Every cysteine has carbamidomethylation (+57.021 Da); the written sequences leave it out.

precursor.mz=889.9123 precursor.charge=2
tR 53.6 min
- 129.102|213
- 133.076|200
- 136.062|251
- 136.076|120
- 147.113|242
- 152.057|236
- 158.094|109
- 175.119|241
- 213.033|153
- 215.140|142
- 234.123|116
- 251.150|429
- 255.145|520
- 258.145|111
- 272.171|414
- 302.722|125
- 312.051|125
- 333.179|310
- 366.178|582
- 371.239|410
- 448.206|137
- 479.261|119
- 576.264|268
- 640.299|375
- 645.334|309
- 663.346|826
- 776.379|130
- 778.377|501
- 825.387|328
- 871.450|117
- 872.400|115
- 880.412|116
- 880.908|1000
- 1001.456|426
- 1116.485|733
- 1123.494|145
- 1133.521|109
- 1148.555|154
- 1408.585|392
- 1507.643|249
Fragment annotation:
880.908 → precursor-H2O^2
663.346 → y5
1116.485 → b9
255.145 → y2-NH3
778.377 → y6
1001.456 → b8
272.171 → y2
371.239 → y3
1408.585 → b11
640.299 → y10^2
825.387 → y13^2
645.334 → y5-H2O
1507.643 → b12
175.119 → y1
1123.494 → y9
215.140 → a2
136.076 → Y immonium
158.094 → y1-NH3
Suggested sequence: EIQERETDDYEVPR
Assignment confidence: almost certain, 99%
Chemical formula: C74H115N21O30
Precursor mass error: -1.0 ppm
Backbone bonds with an ion: 8 of 13
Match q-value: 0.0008
Measured neutral mass: 1777.810 Da
Residues whose order the peaks leave open: I2-E4, E6-D8, Y10-E11

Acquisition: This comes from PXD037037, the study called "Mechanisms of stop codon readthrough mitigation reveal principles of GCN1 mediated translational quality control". Species listed for the study: Caenorhabditis elegans and Homo sapiens. The sample was digested using trypsin. Acquisition details: instrument Q Exactive HF, fragmentation HCD.